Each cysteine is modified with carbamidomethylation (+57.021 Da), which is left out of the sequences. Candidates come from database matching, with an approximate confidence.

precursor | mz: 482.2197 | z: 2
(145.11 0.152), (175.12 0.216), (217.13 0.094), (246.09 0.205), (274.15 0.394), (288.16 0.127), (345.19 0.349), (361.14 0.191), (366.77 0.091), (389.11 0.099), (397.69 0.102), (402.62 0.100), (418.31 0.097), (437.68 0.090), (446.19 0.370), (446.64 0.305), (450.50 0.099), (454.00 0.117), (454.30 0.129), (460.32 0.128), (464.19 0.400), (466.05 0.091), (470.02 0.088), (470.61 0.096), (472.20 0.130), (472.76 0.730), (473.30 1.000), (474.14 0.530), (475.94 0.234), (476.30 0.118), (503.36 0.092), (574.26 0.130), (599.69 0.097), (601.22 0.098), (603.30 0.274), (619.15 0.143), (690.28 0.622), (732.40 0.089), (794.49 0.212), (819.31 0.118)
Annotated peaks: y1 +R at 175.12, y2 +L at 288.16, y3 +G at 345.19, y5 +EE at 603.30, y6 +S at 690.28, y7 +E at 819.31, b2 +SG at 145.11, b3 +E at 274.15, b4 +S at 361.14, b6 +EE at 619.15, b5-H2O at 472.20, b6-H2O at 601.22, a3 at 246.09, parent-H2O 2+ at 473.30
Sequences that fit:
1. SGESEEGLR (0.99)
Error: -5.9 ppm
Cleavages seen: 6 of 8
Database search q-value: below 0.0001
Order not fixed by the main ion series: S1-G2

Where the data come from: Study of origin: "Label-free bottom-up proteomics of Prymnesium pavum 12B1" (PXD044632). Biological source: Prymnesium parvum. Conditions of this sample: strain: 12B1; material: lyophilized cell pellet; extract: tryptic peptides (urea/SDS lysate). Enzyme: trypsin. How were the spectra acquired? On Orbitrap Fusion, using CID. The fragment scans are low resolution (about ±0.5 m/z).